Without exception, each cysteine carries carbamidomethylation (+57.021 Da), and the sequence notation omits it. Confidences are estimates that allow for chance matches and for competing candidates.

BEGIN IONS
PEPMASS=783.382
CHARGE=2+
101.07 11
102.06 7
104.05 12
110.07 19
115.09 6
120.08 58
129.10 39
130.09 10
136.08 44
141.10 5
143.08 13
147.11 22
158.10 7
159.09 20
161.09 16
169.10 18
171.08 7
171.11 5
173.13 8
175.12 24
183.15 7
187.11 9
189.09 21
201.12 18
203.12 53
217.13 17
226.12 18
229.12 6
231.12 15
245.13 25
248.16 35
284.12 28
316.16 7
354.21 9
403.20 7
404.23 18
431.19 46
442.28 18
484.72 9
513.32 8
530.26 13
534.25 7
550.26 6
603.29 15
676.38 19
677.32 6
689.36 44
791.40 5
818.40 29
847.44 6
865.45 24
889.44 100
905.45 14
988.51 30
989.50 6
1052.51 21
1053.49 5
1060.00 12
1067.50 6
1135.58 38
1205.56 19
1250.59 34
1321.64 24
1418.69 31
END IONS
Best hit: FPADFVAEGLDQTR
Probability: 99%
Formula: C70H104N18O23; Monoisotopic mass: 1564.7522 Da; Explained intensity: 52%; Bond coverage: 10 of 13; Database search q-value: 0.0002; Protein's organism: Trypanosoma brucei; Residues whose order the peaks leave open: G9-D11, Q12-T13
Labelled peaks: 889.44 = y8, 120.08 = F immonium, 431.19 = b4, 689.36 = y6, 1135.58 = y10, 1250.59 = y11, 1418.69 = y13, 988.51 = y9, 818.40 = y7, 284.12 = internal PAD, 245.13 = b2, 1321.64 = y12, 175.12 = y1, 404.23 = y3, 201.12 = internal LD-CO, 169.10 = internal PA, 217.13 = a2, 530.26 = internal PADFV, 101.07 = Q immonium, 403.20 = a4, 102.06 = E immonium, 316.16 = b3, 677.32 = b6, 229.12 = internal LD, 171.11 = internal VA, 141.10 = internal PA-CO

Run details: Taxon: Trypanosoma brucei. The protease used was trypsin. Spectra were acquired on Q Exactive. Where isotope peaks gave a fragment's charge, it was converted to its singly charged m/z.